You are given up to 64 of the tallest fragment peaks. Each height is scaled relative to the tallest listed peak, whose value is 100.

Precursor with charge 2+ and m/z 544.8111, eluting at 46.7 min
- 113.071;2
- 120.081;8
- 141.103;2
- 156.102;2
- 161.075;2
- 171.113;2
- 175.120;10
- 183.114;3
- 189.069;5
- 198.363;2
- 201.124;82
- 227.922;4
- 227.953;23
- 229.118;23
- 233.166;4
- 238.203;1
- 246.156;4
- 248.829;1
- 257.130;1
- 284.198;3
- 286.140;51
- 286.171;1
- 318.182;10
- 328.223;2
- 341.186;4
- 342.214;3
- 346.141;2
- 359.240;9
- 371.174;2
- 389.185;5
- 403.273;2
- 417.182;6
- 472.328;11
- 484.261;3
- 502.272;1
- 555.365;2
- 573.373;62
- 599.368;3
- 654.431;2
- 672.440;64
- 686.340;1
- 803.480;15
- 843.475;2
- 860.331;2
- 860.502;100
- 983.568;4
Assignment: DLGMVTILAR
Posterior probability: 0.99
Error: +1.5 ppm | Cleavages seen: 8 of 9 | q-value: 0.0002 | Order not fixed by the main ion series: D1-L2
Peak identities:
161.075 int. GM-CO
171.113 int. LG
175.120 y1
189.069 int. GM
201.124 a2
229.118 b2
246.156 y2
286.140 b3
328.223 int. TIL
342.214 y3-NH3
359.240 y3
389.185 a4
417.182 b4
472.328 y4
555.365 y5-H2O
573.373 y5
654.431 y6-H2O
672.440 y6
803.480 y7
843.475 b8
860.502 y8

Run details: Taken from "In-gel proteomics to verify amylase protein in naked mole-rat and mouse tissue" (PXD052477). The study covers Mus musculus and Heterocephalus glaber. Conditions of this sample: extract: in-gel tryptic digest. Proteins were cut into peptides with trypsin. Spectra were recorded on Orbitrap Exploris 480 using HCD fragmentation.